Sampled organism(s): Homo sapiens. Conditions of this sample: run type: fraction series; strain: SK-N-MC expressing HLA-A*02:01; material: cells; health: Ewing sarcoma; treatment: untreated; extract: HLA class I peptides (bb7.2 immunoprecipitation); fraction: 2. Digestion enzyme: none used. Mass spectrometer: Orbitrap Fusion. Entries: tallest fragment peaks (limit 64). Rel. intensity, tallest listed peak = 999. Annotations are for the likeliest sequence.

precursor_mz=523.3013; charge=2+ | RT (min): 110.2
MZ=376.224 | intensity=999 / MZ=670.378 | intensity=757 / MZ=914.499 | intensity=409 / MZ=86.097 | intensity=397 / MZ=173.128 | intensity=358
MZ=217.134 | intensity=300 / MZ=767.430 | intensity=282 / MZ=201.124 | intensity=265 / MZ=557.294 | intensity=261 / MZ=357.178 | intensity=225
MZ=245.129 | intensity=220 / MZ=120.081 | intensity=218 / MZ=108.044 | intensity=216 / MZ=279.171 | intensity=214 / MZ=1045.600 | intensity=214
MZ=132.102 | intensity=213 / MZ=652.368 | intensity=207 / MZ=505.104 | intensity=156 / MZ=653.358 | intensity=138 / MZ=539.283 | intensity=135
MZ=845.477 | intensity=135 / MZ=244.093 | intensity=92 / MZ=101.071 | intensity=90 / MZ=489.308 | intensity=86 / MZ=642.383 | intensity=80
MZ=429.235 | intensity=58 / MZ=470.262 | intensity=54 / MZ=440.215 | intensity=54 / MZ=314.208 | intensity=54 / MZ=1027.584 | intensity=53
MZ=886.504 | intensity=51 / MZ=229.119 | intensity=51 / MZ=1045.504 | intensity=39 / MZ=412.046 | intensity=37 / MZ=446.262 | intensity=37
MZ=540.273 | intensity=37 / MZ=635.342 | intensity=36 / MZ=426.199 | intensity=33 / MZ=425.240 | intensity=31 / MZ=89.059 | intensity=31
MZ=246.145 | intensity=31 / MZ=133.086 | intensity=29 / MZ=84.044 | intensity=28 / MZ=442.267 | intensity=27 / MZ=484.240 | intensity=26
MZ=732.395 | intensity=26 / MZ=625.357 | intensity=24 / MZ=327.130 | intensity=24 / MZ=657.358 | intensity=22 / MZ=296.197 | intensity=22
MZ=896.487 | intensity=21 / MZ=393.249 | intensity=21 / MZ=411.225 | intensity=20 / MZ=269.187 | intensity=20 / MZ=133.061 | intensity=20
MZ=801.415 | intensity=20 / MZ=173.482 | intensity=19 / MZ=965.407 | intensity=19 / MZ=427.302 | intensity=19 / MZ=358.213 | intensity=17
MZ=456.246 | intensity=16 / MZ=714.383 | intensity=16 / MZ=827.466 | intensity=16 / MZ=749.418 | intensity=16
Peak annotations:
132.102 y(1) +L
279.171 y(2) +F
376.224 y(3) +P
489.308 y(4) +I
732.395 y(6) +DQ
845.477 y(7) +I
201.124 b(2) +TV
314.208 b(3) +I
429.235 b(4) +D
557.294 b(5) +Q
670.378 b(6) +I
767.430 b(7) +P
914.499 b(8) +F
358.213 y(3)-18
714.383 y(6)-18
827.466 y(7)-18
296.197 b(3)-18
411.225 b(4)-18
539.283 b(5)-18
540.273 b(5)-17
652.368 b(6)-18
653.358 b(6)-17
749.418 b(7)-18
896.487 b(8)-18
173.128 a(2)
642.383 a(6)
886.504 a(8)
1045.600 parent
217.134 int. PF-28
229.119 int. ID
244.093 int. DQ
245.129 int. PF
357.178 int. IDQ
456.246 int. VIDQ
470.262 int. IDQI
84.044 immonium Q-17
86.097 immonium L/I
101.071 immonium Q
120.081 immonium F
Match: TVIDQIPFL 99%
Mods: none; Elemental formula: C50H80N10O14; Mass error: +2.4 ppm; Explained intensity: 87%; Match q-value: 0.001; Neutral mass: 1044.588 Da